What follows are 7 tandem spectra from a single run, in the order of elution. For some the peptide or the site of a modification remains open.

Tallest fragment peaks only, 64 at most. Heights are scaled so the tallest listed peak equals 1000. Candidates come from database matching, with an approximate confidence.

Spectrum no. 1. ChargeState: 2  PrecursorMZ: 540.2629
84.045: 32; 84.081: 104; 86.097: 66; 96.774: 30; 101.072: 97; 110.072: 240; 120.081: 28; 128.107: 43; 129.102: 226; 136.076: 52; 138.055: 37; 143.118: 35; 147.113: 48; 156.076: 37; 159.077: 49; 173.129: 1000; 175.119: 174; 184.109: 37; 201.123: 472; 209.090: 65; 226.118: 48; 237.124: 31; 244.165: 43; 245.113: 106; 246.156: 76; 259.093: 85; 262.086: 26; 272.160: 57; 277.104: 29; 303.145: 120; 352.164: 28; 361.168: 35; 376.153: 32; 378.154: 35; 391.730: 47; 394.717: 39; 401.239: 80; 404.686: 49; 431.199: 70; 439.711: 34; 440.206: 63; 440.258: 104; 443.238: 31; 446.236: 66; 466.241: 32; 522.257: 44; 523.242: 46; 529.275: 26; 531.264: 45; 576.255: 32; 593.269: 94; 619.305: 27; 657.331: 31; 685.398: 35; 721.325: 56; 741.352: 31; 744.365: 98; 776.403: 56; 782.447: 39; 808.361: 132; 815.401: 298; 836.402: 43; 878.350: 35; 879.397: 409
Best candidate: TVASQM(+15.99)AEAR
Confidence: 99%
Fragment matches:
| m/z | ion |
|---|---|
| 175.119 | y(1) |
| 246.156 | y(2) |
| 446.236 | y(4) |
| 593.269 | y(5) |
| 721.325 | y(6) |
| 361.168 | y(6)(2+) |
| 808.361 | y(7) |
| 404.686 | y(7)(2+) |
| 879.397 | y(8) |
| 440.206 | y(8)(2+) |
| 201.123 | b(2) |
| 272.160 | b(3) |
| 529.275 | y(5)-CH4SO |
| 657.331 | y(6)-CH4SO |
| 352.164 | y(6)-H2O(2+) |
| 744.365 | y(7)-CH4SO |
| 815.401 | y(8)-CH4SO |
| 431.199 | y(8)-H2O(2+) |
| 173.129 | a(2) |
| 244.165 | a(3) |
| 159.077 | internal AS |
| 84.045 | Imm-E-H2O |
| 101.072 | Imm-Q |

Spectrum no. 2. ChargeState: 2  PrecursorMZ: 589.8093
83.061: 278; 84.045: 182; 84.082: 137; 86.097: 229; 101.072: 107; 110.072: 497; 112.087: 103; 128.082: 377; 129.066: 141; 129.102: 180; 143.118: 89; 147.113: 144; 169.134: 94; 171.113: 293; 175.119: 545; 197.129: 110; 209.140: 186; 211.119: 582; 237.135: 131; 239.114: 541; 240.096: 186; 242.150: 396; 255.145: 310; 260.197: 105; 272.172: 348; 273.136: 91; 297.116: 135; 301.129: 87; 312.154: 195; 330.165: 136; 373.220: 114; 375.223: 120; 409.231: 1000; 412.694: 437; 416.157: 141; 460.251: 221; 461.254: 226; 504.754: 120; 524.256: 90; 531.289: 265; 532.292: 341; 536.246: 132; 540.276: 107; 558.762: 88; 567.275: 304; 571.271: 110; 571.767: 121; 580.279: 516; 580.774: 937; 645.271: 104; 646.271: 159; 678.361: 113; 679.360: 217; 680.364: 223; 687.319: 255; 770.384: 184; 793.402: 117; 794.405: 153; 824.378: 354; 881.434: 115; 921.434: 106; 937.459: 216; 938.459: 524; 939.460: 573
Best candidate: VAAIHYDPHR
Confidence: 99%
Fragment matches:
| m/z | ion |
|---|---|
| 175.119 | y(1) |
| 409.231 | y(3) |
| 524.256 | y(4) |
| 687.319 | y(5) |
| 824.378 | y(6) |
| 412.694 | y(6)(2+) |
| 937.459 | y(7) |
| 504.754 | y(8)(2+) |
| 540.276 | y(9)(2+) |
| 171.113 | b(2) |
| 242.150 | b(3) |
| 770.384 | b(7) |
| 143.118 | a(2) |
| 416.157 | internal HYD |
| 86.097 | Imm-L/I |
| 110.072 | Imm-H |
| 112.087 | Imm-R-NH3 |

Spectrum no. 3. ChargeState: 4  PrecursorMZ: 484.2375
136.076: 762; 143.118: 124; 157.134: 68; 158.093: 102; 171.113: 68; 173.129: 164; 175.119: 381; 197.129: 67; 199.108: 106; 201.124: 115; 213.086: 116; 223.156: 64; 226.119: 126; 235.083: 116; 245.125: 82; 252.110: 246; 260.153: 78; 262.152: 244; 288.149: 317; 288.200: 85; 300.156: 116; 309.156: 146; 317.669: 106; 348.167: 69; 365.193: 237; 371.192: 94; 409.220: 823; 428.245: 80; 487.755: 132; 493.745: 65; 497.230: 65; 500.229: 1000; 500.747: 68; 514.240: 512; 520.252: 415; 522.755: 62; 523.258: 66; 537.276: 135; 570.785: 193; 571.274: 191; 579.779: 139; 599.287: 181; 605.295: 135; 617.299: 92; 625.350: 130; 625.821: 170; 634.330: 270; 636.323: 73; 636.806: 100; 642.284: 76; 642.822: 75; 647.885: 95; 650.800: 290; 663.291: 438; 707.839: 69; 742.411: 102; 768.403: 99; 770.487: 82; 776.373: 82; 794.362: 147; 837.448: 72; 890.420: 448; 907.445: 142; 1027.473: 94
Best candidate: RMPDYINHIC(+57.02)PQFSR
Confidence: 99%
Fragment matches:
| m/z | ion |
|---|---|
| 175.119 | y(1) |
| 262.152 | y(2) |
| 409.220 | y(3) |
| 537.276 | y(4) |
| 634.330 | y(5) |
| 317.669 | y(5)(2+) |
| 794.362 | y(6) |
| 907.445 | y(7) |
| 522.755 | y(8)(2+) |
| 579.779 | y(9)(2+) |
| 636.323 | y(10)(2+) |
| 288.149 | b(2) |
| 500.229 | b(4) |
| 663.291 | b(5) |
| 776.373 | b(6) |
| 890.420 | b(7) |
| 1027.473 | b(8) |
| 514.240 | b(8)(2+) |
| 570.785 | b(9)(2+) |
| 650.800 | b(10)(2+) |
| 158.093 | y(1)-NH3 |
| 245.125 | y(2)-NH3 |
| 520.252 | y(4)-NH3 |
| 617.299 | y(5)-NH3 |
| 309.156 | y(5)-NH3(2+) |
| 642.284 | b(10)-NH3(2+) |
| 260.153 | a(2) |
| 213.086 | internal PD |
| 226.119 | internal PQ |
| 252.110 | internal NH |
| 365.193 | internal INH |
| 136.076 | Imm-Y |
| 523.258 | y(8)(2+)+i |

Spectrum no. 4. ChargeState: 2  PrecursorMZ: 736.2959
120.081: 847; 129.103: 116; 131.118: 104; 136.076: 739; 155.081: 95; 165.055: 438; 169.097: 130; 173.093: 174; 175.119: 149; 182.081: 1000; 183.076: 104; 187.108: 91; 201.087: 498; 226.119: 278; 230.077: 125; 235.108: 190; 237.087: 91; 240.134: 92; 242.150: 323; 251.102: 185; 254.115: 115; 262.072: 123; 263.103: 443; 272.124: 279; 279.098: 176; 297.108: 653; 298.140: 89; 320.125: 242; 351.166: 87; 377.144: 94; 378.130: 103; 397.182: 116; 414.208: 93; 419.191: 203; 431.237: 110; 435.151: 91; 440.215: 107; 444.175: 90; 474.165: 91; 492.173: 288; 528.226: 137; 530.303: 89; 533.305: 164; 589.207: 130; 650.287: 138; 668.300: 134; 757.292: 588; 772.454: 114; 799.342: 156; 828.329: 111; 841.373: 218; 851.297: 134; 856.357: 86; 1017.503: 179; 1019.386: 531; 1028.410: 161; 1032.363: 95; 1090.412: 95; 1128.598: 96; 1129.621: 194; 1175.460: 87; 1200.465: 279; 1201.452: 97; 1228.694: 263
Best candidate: EAAPAGGGGMGGDFDY
Confidence: 99%
Fragment matches:
| m/z | ion |
|---|---|
| 182.081 | y(1) |
| 297.108 | y(2) |
| 444.175 | y(3) |
| 1032.363 | y(11) |
| 1200.465 | y(13) |
| 201.087 | b(2) |
| 272.124 | b(3) |
| 440.215 | b(5) |
| 668.300 | b(9) |
| 799.342 | b(10) |
| 856.357 | b(11) |
| 1028.410 | b(13) |
| 279.098 | y(2)-H2O |
| 183.076 | b(2)-H2O |
| 254.115 | b(3)-H2O |
| 351.166 | b(4)-H2O |
| 650.287 | b(9)-H2O |
| 173.093 | a(2) |
| 169.097 | internal AP |
| 226.119 | internal PAG |
| 230.077 | internal GGD |
| 235.108 | internal DF-CO |
| 240.134 | internal AAP |
| 263.103 | internal DF |
| 320.125 | internal GDF |
| 377.144 | internal GGDF |
| 378.130 | internal DFD |
| 397.182 | internal PAGGGG |
| 435.151 | internal GDFD |
| 120.081 | Imm-F |
| 136.076 | Imm-Y |

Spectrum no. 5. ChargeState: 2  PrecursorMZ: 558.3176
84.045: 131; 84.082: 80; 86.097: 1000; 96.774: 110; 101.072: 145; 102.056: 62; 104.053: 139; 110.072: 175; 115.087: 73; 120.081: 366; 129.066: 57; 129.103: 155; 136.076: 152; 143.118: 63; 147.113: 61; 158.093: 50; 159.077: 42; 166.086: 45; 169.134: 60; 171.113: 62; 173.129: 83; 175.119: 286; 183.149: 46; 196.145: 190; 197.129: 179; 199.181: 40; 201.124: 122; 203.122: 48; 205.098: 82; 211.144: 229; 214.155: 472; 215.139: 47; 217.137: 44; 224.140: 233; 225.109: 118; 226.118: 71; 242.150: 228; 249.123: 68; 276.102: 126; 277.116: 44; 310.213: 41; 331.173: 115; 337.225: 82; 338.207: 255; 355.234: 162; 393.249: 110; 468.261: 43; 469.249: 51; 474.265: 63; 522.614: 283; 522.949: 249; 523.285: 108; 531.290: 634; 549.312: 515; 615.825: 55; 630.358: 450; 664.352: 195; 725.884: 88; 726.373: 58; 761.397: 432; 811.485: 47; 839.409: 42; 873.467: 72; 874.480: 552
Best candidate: QLLMVGGIER
Confidence: 65%
Not ruled out: QLLMVGGLER [30%]
I/L variants: identical fragment masses.
Fragment matches (top candidate):
| m/z | ion |
|---|---|
| 175.119 | y(1) |
| 474.265 | y(4) |
| 531.290 | y(5) |
| 630.358 | y(6) |
| 761.397 | y(7) |
| 874.480 | y(8) |
| 242.150 | b(2) |
| 355.234 | b(3) |
| 158.093 | y(1)-NH3 |
| 224.140 | b(2)-H2O |
| 337.225 | b(3)-H2O |
| 338.207 | b(3)-NH3 |
| 468.261 | b(4)-H2O |
| 469.249 | b(4)-NH3 |
| 101.072 | a(1) |
| 214.155 | a(2) |
| 549.312 | prec-H2O(2+) |
| 143.118 | internal GI-CO |
| 171.113 | internal GI |
| 84.045 | Imm-E-H2O |
| 86.097 | Imm-L/I |
| 102.056 | Imm-E |
| 104.053 | Imm-M |

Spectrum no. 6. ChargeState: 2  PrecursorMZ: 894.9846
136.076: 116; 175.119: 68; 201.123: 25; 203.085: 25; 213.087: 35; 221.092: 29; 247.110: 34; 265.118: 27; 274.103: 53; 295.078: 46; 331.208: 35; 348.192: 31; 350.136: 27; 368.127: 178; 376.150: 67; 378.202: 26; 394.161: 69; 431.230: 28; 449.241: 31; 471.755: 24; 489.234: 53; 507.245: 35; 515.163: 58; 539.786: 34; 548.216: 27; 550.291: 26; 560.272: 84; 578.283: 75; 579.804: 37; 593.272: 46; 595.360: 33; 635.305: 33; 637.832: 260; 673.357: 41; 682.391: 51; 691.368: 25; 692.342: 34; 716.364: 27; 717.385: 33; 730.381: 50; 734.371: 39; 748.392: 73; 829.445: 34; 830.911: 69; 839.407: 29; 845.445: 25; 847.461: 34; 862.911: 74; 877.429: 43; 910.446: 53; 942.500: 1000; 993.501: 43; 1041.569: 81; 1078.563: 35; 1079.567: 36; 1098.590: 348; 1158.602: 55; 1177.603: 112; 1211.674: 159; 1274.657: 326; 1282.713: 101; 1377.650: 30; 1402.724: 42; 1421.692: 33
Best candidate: ETYLALGVPGASVAEGVR
Confidence: 99%
Fragment matches:
| m/z | ion |
|---|---|
| 175.119 | y(1) |
| 331.208 | y(3) |
| 717.385 | y(7) |
| 845.445 | y(9) |
| 942.500 | y(10) |
| 471.755 | y(10)(2+) |
| 1041.569 | y(11) |
| 1098.590 | y(12) |
| 1211.674 | y(13) |
| 1282.713 | y(14) |
| 394.161 | b(3) |
| 507.245 | b(4) |
| 578.283 | b(5) |
| 691.368 | b(6) |
| 748.392 | b(7) |
| 847.461 | b(8) |
| 213.087 | b(2)-H2O |
| 376.150 | b(3)-H2O |
| 489.234 | b(4)-H2O |
| 560.272 | b(5)-H2O |
| 673.357 | b(6)-H2O |
| 730.381 | b(7)-H2O |
| 829.445 | b(8)-H2O |
| 550.291 | a(5) |
| 265.118 | internal TY |
| 348.192 | internal YLA |
| 378.202 | internal TYL |
| 449.241 | internal TYLA |
| 136.076 | Imm-Y |

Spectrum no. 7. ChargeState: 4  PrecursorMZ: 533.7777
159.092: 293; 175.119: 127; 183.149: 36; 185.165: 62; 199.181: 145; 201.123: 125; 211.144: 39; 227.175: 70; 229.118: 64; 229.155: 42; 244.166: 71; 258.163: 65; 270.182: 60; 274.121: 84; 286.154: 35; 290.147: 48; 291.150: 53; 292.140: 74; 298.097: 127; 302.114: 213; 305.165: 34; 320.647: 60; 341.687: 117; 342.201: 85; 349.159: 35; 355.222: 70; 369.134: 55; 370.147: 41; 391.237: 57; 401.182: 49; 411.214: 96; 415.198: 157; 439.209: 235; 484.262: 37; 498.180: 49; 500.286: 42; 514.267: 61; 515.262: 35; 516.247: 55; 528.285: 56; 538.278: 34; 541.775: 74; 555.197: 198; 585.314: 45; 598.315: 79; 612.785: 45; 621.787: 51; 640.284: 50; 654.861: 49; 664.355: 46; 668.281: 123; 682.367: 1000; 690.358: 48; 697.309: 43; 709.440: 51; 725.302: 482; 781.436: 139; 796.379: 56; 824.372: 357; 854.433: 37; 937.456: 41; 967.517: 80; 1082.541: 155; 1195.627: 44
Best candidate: C(+57.02)HAEGLGVIIDWVPGHFPK
Confidence: 35%
Not ruled out: C(+57.02)HAEGIGVIIDWVPGHFPK [30%]; C(+57.02)HAEGIGVILDWVPGHFPK [30%]
I/L variants: identical fragment masses.
Fragment matches (top candidate):
| m/z | ion |
|---|---|
| 244.166 | y(2) |
| 391.237 | y(3) |
| 585.314 | y(5) |
| 682.367 | y(6) |
| 341.687 | y(6)(2+) |
| 781.436 | y(7) |
| 967.517 | y(8) |
| 484.262 | y(8)(2+) |
| 1082.541 | y(9) |
| 541.775 | y(9)(2+) |
| 1195.627 | y(10) |
| 598.315 | y(10)(2+) |
| 654.861 | y(11)(2+) |
| 298.097 | b(2) |
| 369.134 | b(3) |
| 498.180 | b(4) |
| 555.197 | b(5) |
| 668.281 | b(6) |
| 725.302 | b(7) |
| 824.372 | b(8) |
| 937.456 | b(9) |
| 640.284 | a(6) |
| 697.309 | a(7) |
| 796.379 | a(8) |
| 199.181 | internal II-CO |
| 201.123 | internal ID-CO |
| 227.175 | internal II |
| 229.118 | internal ID |
| 270.182 | internal LGV |
| 274.121 | internal DW-CO |
| 286.154 | internal WV |
| 292.140 | internal PGH |
| 302.114 | internal DW |
| 342.201 | internal IID |
| 401.182 | internal DWV |
| 415.198 | internal IDW |
| 439.209 | internal PGHF |
| 514.267 | internal IDWV |
| 528.285 | internal IIDW |
| 159.092 | Imm-W |

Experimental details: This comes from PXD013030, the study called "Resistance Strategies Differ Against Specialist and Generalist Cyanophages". Experimental condition: organism: Synechococcus; treatment: cyanophage infection. Enzymatic digestion was performed using trypsin. The fragmentation method was HCD, and the measurements were made on Q Exactive.